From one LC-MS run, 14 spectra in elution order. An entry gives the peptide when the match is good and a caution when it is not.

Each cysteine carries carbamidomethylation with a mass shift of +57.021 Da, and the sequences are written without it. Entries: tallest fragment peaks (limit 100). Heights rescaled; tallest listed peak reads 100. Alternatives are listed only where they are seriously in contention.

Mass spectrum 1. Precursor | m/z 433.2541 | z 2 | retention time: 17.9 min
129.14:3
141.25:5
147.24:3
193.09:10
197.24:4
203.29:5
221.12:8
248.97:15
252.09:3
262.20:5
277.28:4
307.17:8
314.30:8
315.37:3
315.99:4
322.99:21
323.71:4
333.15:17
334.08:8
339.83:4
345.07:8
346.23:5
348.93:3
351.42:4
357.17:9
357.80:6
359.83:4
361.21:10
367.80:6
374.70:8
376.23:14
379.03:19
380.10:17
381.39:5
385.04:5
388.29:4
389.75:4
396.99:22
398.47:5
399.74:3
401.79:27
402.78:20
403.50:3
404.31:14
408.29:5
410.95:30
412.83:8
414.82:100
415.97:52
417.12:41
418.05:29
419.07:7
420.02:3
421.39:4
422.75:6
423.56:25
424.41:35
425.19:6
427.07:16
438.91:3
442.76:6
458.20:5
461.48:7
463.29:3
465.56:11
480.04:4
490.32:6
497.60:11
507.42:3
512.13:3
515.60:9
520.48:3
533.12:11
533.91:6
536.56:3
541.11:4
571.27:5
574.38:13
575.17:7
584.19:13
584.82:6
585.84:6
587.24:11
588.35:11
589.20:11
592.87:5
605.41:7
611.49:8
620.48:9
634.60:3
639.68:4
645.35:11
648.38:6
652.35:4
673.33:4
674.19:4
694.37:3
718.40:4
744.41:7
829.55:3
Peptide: unknown

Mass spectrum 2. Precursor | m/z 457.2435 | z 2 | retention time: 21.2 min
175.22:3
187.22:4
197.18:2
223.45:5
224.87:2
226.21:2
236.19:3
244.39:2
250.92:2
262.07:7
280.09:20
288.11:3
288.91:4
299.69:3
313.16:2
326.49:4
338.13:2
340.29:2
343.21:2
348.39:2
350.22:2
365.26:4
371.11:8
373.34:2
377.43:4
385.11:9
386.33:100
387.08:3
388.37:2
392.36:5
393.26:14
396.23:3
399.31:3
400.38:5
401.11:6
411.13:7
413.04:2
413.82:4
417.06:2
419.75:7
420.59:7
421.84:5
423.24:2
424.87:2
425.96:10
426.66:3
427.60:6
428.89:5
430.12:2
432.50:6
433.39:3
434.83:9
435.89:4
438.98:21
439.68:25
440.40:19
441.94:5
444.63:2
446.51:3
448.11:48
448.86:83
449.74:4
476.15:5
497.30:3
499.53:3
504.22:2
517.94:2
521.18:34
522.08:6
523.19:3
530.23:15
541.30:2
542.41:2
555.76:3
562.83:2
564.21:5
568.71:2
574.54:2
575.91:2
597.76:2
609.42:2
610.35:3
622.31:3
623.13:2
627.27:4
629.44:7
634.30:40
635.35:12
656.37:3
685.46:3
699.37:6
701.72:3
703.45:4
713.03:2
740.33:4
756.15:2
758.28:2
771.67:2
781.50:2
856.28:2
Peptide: AAHLTMNR
Match confidence: fairly confident, 95%
Marked peaks: 175.22 y1 | 521.18 y4 | 634.30 y5 | 386.33 y6++ | 280.09 b3 | 393.26 b4 | 262.07 b3-H2O | 448.11 p-H2O++ | 522.08 y4 isotope | 635.35 y5 isotope

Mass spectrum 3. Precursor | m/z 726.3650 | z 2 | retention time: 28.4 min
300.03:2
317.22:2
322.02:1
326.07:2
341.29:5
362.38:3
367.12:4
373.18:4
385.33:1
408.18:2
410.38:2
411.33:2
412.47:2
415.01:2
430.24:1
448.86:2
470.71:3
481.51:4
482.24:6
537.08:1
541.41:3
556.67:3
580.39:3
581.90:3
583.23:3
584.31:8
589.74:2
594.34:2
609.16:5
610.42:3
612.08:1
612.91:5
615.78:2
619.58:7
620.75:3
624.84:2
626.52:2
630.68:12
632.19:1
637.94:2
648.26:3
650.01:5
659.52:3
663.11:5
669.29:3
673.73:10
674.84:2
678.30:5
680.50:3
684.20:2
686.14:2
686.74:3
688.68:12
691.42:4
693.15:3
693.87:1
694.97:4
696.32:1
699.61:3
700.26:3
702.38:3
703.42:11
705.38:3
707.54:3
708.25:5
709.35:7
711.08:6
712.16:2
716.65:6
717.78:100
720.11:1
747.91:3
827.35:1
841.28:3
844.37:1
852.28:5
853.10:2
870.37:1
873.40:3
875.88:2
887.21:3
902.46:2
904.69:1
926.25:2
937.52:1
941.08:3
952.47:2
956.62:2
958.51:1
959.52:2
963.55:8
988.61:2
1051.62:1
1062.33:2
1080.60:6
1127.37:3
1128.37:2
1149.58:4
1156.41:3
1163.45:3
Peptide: no reliable match

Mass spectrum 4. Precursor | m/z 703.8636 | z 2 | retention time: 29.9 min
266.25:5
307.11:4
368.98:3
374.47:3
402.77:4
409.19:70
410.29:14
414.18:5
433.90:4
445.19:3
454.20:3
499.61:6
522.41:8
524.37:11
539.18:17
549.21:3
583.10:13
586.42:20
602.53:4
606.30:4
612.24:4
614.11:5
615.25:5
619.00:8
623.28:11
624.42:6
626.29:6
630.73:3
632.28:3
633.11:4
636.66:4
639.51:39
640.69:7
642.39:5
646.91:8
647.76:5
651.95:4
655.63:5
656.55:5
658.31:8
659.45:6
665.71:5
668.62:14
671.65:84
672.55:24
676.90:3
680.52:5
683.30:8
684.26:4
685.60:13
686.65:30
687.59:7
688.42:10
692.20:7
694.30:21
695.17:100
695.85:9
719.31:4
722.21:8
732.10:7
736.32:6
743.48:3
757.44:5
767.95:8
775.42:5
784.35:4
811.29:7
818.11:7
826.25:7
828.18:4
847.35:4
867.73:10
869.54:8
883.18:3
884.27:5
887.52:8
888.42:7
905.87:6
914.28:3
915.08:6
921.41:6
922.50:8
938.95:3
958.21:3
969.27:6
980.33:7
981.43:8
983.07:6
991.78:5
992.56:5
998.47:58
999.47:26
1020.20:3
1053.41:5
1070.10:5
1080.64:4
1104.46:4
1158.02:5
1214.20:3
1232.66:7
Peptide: EAERAQVVDAYR
Match confidence: fairly confident, 90%
Marked peaks: 409.19 y3 | 524.37 y4 | 623.28 y5 | 722.21 y6 | 921.41 y8 | 639.51 y11++ | 784.35 b7 | 998.47 b9 | 1232.66 b11 | 606.30 y5-NH3 | 981.43 b9-NH3 | 539.18 b5-H2O or y9++ | 695.17 p-H2O++ | 410.29 y3 isotope | 624.42 y5 isotope | 999.47 b9 isotope

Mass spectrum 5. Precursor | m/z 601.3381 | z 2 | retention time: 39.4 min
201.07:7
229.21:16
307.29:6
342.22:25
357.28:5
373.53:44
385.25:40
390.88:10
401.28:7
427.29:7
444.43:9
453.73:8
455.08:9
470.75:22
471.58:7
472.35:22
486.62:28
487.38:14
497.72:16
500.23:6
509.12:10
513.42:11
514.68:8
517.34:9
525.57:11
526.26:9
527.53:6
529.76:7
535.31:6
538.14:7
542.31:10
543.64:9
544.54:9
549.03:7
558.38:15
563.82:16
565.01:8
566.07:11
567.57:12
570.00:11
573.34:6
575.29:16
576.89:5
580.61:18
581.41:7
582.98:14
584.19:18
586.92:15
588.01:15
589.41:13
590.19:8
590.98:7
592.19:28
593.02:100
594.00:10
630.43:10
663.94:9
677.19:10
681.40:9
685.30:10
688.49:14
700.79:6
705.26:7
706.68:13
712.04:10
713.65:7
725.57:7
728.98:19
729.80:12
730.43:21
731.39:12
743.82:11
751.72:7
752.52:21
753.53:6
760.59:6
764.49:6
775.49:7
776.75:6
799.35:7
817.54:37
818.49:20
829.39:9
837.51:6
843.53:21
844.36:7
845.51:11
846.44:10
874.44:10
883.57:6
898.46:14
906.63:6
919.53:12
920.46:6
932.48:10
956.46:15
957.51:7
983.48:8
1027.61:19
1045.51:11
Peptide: RLDESEILAR
Match confidence: confident, 99%
Marked peaks: 472.35 y4 | 688.49 y6 | 817.54 y7 | 932.48 y8 | 1045.51 y9 | 385.25 b3 | 730.43 b6 | 843.53 b7 | 956.46 b8 | 1027.61 b9 | 229.21 y2-NH3 | 342.22 y3-NH3 | 357.28 a3 | 573.34 a5 | 731.39 b6 isotope | 818.49 y7 isotope | 844.36 b7 isotope | 957.51 b8 isotope

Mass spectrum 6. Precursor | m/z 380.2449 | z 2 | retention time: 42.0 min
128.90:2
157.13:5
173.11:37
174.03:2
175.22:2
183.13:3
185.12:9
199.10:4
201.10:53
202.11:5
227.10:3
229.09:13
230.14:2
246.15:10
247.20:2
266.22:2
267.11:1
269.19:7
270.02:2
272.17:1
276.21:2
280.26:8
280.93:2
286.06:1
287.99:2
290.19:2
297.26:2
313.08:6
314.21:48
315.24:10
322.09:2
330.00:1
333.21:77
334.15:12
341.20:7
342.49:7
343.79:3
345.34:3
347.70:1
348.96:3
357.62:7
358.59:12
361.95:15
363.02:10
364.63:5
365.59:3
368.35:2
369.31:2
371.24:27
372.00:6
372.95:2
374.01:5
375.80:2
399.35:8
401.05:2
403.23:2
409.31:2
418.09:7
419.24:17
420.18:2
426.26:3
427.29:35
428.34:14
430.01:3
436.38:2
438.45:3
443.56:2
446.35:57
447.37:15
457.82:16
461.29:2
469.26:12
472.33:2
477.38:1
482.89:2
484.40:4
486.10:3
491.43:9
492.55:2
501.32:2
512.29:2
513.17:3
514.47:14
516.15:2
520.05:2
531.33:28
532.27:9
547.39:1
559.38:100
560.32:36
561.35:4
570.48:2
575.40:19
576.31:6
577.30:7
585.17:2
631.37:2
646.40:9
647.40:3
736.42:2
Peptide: SLLLGTR
Match confidence: leaning, 70%
Other candidates: other - doubtful, 30%
Marked peaks: 276.21 y2 | 333.21 y3 | 446.35 y4 | 559.38 y5 | 201.10 b2 | 314.21 b3 | 427.29 b4 | 484.40 b5 | 157.13 y1-H2O | 183.13 b2-H2O | 409.31 b4-H2O | 173.11 a2 | 399.35 a4 | 371.24 p-H2O++ | 428.34 b4 isotope | 447.37 y4 isotope | 560.32 y5 isotope

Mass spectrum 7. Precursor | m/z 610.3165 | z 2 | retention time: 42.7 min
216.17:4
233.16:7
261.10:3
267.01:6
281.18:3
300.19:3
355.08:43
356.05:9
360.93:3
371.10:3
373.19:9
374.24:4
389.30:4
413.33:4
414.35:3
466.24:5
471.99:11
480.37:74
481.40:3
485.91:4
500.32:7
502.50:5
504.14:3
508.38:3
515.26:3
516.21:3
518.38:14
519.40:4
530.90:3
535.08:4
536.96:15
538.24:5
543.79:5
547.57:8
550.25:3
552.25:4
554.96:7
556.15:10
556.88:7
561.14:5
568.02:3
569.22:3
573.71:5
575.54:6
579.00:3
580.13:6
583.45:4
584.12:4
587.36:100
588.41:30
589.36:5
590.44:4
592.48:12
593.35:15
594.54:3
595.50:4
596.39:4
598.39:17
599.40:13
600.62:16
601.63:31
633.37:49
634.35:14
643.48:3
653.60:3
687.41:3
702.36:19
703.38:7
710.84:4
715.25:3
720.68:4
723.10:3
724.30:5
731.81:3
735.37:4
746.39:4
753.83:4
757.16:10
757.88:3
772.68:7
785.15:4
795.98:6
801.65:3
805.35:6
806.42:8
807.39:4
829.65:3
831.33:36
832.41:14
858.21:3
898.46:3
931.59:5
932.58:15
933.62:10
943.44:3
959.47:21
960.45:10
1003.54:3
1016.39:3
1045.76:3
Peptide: FLKEDPWER
Match confidence: fairly confident, 90%
Marked peaks: 587.36 y4 | 702.36 y5 | 831.33 y6 | 959.47 y7 | 480.37 y7++ | 536.96 y8++ | 261.10 b2 | 389.30 b3 | 518.38 b4 | 633.37 b5 | 500.32 b4-H2O | 898.46 b7-H2O | 233.16 a2 | 601.63 p-H2O++ | 519.40 b4 isotope | 588.41 y4 isotope | 634.35 b5 isotope | 703.38 y5 isotope | 832.41 y6 isotope | 960.45 y7 isotope

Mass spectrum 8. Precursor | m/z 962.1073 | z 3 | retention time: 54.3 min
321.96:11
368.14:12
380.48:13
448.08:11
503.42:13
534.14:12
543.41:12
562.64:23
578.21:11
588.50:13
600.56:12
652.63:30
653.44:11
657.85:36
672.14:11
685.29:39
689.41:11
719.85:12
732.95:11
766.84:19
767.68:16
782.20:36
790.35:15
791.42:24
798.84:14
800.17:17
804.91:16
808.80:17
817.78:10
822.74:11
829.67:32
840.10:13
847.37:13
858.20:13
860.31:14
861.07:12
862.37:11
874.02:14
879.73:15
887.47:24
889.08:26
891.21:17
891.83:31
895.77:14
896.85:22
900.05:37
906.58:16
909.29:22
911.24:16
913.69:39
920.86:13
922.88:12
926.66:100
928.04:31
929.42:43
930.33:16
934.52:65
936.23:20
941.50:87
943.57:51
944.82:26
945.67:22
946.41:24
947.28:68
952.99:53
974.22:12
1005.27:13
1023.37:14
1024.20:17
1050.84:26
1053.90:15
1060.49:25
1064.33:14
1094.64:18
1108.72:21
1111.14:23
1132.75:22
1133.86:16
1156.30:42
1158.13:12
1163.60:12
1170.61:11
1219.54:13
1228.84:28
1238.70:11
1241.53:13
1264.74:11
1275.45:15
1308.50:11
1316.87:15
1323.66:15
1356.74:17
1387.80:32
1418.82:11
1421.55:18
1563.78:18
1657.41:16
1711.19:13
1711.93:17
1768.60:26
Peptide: none found

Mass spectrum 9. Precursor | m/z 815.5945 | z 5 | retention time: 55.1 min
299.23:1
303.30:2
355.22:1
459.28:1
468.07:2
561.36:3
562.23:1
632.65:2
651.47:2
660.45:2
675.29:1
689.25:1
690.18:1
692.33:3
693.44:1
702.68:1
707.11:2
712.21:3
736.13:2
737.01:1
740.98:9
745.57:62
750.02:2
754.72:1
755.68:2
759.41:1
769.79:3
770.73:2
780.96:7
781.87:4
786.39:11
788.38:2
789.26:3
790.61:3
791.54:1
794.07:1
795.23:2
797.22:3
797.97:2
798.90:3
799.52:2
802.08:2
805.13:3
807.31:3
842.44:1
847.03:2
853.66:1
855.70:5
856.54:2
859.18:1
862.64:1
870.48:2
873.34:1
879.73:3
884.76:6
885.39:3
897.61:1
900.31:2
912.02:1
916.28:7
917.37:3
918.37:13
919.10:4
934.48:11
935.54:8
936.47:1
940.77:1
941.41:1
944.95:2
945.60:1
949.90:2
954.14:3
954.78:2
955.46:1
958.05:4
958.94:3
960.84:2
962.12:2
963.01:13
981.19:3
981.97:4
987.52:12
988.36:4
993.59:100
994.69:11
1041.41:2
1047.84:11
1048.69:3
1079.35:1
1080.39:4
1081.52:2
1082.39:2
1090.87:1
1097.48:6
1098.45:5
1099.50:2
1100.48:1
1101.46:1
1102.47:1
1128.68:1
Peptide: NLADFMNQYPQTSTTVEGHTDSVGTDAYNQKLSERR
Match confidence: confident, 99%
Marked peaks: 660.45 y5 | 740.98 y12++ | 918.37 y25+++ | 993.59 y27+++ | 1047.84 y28+++ | 561.36 b5 | 692.33 b6 | 934.48 b8 | 1097.48 b9 | 987.52 y27-H2O+++ or y27-NH3+++ | 693.44 b6 isotope | 1098.45 b9 isotope

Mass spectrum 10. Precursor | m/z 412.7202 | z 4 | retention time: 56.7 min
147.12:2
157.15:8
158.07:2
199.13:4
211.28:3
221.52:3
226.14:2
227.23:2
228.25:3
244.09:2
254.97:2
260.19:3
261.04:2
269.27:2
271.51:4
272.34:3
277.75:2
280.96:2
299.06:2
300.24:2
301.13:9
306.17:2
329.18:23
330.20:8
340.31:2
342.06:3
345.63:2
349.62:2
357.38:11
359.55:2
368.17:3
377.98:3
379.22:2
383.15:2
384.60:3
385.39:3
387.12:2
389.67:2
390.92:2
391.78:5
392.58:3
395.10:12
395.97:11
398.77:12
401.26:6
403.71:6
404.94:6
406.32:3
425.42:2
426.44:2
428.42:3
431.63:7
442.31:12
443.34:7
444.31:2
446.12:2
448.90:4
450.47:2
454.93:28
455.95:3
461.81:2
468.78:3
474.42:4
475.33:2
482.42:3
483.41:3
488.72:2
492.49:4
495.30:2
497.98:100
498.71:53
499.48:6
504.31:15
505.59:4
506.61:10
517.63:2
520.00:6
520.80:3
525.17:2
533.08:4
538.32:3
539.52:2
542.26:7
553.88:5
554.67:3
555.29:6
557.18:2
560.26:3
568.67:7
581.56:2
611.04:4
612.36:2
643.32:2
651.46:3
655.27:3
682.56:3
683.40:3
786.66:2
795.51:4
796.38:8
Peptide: no reliable match

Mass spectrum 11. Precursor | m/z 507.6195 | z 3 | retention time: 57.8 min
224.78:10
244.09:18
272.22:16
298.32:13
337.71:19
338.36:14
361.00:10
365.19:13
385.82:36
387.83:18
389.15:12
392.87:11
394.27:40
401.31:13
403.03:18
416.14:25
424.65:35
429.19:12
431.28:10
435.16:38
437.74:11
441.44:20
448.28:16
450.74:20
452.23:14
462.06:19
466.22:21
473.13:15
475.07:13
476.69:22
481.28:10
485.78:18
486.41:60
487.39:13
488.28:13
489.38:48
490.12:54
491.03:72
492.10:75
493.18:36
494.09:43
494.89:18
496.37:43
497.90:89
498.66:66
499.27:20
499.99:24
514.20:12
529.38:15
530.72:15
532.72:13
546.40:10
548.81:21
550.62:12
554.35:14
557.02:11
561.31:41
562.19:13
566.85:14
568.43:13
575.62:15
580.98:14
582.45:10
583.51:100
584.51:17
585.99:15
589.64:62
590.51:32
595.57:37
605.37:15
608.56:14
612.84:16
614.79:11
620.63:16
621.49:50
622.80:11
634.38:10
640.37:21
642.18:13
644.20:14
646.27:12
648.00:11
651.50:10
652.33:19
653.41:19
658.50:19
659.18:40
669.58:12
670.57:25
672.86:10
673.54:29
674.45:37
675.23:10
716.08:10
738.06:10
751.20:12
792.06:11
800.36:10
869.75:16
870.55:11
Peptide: unknown

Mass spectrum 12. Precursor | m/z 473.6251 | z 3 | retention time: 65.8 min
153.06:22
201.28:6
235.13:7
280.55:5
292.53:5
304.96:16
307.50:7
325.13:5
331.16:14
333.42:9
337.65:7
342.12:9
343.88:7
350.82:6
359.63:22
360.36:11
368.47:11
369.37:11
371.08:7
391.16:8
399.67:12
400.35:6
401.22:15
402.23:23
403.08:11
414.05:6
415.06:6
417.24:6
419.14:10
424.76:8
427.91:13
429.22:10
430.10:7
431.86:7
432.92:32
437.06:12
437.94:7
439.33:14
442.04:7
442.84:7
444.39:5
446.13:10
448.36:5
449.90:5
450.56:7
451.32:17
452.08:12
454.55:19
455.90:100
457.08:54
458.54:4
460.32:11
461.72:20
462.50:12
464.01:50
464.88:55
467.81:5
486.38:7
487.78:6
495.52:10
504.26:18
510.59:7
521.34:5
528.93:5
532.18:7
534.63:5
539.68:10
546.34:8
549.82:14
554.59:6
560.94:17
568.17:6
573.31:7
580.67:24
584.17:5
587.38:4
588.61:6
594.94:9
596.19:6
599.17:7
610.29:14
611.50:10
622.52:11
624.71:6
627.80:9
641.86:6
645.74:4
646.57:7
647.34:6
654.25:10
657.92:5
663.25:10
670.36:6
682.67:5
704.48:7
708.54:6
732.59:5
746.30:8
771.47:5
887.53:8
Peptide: none found

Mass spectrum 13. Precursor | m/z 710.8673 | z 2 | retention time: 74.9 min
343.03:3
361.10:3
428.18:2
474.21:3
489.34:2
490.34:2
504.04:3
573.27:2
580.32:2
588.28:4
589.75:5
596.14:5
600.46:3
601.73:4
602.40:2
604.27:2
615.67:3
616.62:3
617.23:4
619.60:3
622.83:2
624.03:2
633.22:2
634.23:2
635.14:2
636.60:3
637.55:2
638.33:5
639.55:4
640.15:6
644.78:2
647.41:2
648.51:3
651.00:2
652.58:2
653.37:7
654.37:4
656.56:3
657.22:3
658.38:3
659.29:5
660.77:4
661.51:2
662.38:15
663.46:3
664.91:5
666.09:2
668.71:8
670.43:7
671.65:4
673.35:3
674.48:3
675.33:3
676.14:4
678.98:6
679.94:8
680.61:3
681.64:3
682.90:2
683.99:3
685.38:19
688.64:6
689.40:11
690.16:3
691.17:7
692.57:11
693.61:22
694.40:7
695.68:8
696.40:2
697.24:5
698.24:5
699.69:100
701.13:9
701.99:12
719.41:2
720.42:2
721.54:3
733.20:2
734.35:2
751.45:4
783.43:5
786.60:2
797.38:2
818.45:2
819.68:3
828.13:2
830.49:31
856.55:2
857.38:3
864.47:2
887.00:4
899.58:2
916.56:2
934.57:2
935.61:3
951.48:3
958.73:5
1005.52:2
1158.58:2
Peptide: NNAVSAIIDLYNN
Match confidence: doubtful, 35%
Other candidates: other - leaning, 65%
Marked peaks: 638.33 y5 | 751.45 y6 | 670.43 b7 | 783.43 b8 | 653.37 b7-NH3 | 701.99 p-H2O++ | 654.37 b7-NH3 isotope

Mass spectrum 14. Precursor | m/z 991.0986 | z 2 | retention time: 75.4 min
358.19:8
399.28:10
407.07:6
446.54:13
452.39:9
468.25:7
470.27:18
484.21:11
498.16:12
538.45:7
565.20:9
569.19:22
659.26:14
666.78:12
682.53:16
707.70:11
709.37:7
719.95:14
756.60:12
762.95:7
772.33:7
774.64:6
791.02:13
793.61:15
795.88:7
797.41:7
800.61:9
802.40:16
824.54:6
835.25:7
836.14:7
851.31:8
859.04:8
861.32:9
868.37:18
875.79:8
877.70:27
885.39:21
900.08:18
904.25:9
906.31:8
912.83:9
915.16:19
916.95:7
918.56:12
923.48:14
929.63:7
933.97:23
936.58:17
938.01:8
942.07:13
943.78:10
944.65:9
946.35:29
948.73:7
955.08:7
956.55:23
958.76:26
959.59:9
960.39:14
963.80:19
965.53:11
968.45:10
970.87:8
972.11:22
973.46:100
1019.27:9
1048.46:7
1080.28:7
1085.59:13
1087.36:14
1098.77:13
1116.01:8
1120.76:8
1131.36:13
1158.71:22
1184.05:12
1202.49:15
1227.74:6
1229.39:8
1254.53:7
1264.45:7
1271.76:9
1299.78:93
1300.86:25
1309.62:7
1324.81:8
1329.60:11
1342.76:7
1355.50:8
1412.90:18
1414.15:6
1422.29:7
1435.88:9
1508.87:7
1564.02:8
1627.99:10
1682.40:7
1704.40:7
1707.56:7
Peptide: AVALDVLPSELVQSLSVIK
Match confidence: leaning, 75%
Other candidates: other - doubtful, 25%
Marked peaks: 446.54 y4 | 774.64 y7 | 1202.49 y11 | 1299.78 y12 | 1412.90 y13 | 906.31 y17++ | 470.27 b5 | 569.19 b6 | 682.53 b7 | 452.39 b5-H2O | 756.60 y14++ or y7-H2O | 1300.86 y12 isotope

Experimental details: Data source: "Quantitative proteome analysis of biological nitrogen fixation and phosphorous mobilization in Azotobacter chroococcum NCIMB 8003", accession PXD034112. The sample: organism: Azotobacter chroococcum; strain: NCIMB 8003; material: cells. Digestion enzyme: trypsin. Spectra were acquired by CID fragmentation; the instrument was Orbitrap Fusion. Low-resolution MS/MS; allow 0.5 m/z on fragment masses.